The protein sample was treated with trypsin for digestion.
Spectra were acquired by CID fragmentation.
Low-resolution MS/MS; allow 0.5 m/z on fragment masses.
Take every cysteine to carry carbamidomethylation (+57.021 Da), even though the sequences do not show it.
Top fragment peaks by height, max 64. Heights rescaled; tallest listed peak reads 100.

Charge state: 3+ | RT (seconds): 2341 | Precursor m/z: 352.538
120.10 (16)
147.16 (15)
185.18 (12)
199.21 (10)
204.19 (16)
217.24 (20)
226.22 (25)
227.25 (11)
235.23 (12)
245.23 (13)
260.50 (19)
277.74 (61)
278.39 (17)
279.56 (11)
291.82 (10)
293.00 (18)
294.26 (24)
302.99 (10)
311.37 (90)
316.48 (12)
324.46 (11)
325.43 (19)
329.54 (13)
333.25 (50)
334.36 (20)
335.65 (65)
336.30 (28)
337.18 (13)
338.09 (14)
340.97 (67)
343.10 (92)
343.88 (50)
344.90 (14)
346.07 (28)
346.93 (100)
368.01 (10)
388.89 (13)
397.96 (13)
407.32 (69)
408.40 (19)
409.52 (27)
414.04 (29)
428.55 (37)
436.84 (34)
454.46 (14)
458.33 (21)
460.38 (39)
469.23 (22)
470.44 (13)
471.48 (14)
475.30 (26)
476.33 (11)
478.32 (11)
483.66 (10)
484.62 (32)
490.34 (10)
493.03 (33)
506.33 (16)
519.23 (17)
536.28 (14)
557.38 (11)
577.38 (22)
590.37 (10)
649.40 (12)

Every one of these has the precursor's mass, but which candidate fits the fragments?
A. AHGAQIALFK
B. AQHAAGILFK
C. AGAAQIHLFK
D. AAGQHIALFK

B, sequence AQHAAGILFK. Number of matched b and y ions: 9 for A, 13 for B, 9 for C and 9 for D.

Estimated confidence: high, 99%
Interpreted peaks: immonium F = 120.10 | y1 = 147.16 | y2 = 294.26 | parent-H2O³⁺ = 346.93 | y3 = 407.32 | y3 iso1 = 408.40 | y9²⁺ = 493.03 | b6 = 536.28 | y5 = 577.38 | b7 = 649.40